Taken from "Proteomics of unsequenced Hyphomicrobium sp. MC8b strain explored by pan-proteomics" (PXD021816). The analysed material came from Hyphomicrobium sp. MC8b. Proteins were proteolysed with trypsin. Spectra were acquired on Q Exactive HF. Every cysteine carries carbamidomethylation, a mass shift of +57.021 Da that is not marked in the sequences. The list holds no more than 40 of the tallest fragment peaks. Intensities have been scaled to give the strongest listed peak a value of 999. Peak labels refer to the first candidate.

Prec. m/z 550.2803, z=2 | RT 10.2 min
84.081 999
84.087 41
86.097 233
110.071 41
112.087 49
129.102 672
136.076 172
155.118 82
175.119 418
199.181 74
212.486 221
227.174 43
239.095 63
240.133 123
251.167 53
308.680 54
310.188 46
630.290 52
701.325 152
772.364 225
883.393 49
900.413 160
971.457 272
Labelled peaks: [(84.081, "imm. K-NH3"), (112.087, "imm. R-NH3"), (136.076, "imm. Y"), (175.119, "y1"), (310.188, "b3-H2O"), (630.290, "y4"), (701.325, "y5"), (772.364, "y6"), (883.393, "y7-NH3"), (900.413, "y7"), (971.457, "y8")]
Putative peptide: KAQAAYYER [99%]
Modifications: none | Molecular formula: C49H74N14O15 | Calculated monoisotopic mass: 1098.5458 Da | Precursor mass error: +0.2 ppm | Share of listed intensity explained: 60% | Bond coverage: 6 of 8 | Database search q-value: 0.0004 | Protein match: Aminotransferase (SAMN04488557_1553, A0A1I7NC95)